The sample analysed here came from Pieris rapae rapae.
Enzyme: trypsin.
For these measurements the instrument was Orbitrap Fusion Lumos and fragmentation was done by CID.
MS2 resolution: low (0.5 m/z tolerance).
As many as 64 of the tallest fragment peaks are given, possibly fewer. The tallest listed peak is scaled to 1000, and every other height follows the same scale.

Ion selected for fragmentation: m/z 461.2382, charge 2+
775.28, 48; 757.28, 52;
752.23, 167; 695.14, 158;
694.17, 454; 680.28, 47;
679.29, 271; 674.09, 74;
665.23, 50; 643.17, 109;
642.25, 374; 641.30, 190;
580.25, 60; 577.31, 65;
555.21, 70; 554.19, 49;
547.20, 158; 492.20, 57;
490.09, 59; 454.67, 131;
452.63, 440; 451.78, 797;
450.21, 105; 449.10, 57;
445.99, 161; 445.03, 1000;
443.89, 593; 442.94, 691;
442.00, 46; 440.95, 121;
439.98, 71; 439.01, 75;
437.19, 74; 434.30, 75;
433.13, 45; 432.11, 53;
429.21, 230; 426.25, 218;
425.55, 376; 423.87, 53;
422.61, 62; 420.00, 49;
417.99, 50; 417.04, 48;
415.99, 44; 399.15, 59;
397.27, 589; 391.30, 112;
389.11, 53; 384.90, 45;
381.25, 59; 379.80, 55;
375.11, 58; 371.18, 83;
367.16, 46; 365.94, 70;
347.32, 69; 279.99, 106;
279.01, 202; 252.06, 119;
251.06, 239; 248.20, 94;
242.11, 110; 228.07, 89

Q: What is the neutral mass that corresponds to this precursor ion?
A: The neutral mass is 920.462 Da, from (m/z − 1.00728) × 2.

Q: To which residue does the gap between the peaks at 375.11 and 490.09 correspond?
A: Observed difference: 114.98. Matching residue: aspartate (D). Residue mass: 115.03.

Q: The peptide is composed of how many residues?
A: 9 amino acid residues.

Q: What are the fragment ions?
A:
y2+ +TK: 248.20
y5+ +DAL: 547.20
y6+ +M[Oxidation]: 694.17
y7++ +V: 397.27
y8++ +G: 425.55
b3+ +AGV: 228.07
b4+ +M[Oxidation]: 375.11
b5+ +D: 490.09
b8-H2O+: 757.28
precursor-H2O++: 451.78
y6+ iso1: 695.14

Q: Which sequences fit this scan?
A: AGVM[Oxidation]DALTK (0.99)

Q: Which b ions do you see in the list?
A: b3, b4 and b5.

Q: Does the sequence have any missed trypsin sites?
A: Zero.

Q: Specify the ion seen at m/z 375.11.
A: The ion b4+ accounts for m/z 375.11: the first 4 residues (AGVM), charge 1+.